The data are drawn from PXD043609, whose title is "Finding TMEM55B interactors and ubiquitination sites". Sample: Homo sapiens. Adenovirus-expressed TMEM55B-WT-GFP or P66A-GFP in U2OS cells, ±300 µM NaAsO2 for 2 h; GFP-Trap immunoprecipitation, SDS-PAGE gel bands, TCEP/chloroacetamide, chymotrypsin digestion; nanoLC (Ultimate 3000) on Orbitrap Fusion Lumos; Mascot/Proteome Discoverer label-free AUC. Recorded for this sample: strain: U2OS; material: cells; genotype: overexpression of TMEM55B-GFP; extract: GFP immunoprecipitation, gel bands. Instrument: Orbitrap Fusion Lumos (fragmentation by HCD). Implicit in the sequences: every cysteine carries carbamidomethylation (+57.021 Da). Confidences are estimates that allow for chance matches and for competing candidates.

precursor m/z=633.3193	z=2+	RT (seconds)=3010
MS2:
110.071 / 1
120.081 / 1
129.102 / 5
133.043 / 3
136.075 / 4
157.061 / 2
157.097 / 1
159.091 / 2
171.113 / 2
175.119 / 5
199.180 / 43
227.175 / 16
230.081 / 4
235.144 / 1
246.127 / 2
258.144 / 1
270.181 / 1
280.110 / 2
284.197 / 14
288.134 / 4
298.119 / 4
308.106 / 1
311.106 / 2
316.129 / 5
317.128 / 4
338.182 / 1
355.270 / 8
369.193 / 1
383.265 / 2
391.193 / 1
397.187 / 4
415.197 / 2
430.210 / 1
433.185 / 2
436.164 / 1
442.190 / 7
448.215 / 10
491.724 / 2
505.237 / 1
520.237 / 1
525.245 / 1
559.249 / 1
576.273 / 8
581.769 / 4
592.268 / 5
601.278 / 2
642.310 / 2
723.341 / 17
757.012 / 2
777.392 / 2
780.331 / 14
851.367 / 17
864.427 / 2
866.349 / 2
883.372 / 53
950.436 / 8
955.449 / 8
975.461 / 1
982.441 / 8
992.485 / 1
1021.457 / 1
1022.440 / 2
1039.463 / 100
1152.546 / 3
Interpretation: LIGVCFQGSER - very strong
PTMs: only the fixed ones; Precursor mass error: +0.5 ppm; Backbone bonds with an ion: 9 of 10; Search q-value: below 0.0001; Species: Homo sapiens; Precursor neutral mass: 1264.624 Da; Residues the ladder does not order: S9-E10
Ion assignments:
mz,ion
120.081,immonium F
129.102,internal-GV-CO
133.043,immonium C(cam)
157.097,internal-GV
171.113,internal-IG
175.119,y1
199.180,a2
227.175,b2
270.181,internal-IGV
280.110,internal-CF-CO
284.197,b3
308.106,internal-CF
317.128,internal-GVC
355.270,a4
383.265,b4
391.193,y3
430.210,internal-IGVC
433.185,y7-H2O 2+
436.164,internal-CFQ
442.190,y7 2+
448.215,y4
491.724,y8 2+
520.237,y9 2+
559.249,y5-NH3
576.273,y5
723.341,y6
866.349,y7-NH3
883.372,y7
982.441,y8
1021.457,y9-H2O
1022.440,y9-NH3
1039.463,y9
1152.546,y10